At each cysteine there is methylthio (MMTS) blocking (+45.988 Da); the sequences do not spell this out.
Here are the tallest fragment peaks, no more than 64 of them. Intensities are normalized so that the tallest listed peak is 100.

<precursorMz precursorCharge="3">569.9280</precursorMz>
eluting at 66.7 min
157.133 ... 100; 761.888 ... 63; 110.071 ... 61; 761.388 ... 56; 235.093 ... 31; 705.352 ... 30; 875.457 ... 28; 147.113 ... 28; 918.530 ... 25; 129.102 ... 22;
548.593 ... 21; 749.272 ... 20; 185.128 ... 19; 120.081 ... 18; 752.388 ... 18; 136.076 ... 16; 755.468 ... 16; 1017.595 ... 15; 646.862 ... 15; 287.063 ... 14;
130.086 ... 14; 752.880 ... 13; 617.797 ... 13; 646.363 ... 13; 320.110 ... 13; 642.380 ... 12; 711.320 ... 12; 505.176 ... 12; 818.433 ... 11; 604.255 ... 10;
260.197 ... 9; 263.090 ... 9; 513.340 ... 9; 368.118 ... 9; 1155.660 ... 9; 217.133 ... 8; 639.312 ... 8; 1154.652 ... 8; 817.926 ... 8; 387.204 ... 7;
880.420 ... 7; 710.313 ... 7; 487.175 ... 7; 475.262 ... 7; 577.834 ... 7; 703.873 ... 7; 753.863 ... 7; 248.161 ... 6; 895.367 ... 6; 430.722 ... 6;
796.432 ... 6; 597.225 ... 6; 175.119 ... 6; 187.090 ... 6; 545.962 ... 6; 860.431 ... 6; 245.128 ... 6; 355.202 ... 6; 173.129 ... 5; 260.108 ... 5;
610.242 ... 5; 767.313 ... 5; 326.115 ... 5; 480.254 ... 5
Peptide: HCSLFDVSHM[Oxidation]LQTK [very strong, 99%]
Modifications: oxidation on M10
Chemical formula: C72H114N20O22S3
Theoretical neutral mass: 1706.7579 Da
Bond coverage: 8 of 13
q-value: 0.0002
Protein: Aminomethyltransferase (Amt, Q5XI85)
Taxon: Rattus norvegicus
Measured neutral mass: 1706.762 Da
Peak labels:
110.071: immonium H
147.113: y1+
129.102: y1-H2O+
548.593: p-CH4SO+++
749.272: b6+
120.081: immonium F
287.063: b2+
130.086: y1-NH3+
387.204: y6++
487.175: b4+
248.161: y2+
430.722: y7++
796.432: y7-CH4SO+
860.431: y7+
355.202: y6-CH4SO++
610.242: b10++
480.254: y8++

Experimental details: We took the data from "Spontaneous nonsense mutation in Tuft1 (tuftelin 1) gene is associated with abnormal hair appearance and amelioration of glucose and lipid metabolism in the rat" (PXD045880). Species: Rattus norvegicus. Protease used: trypsin. MS/MS on Orbitrap Exploris 480, fragmentation by HCD.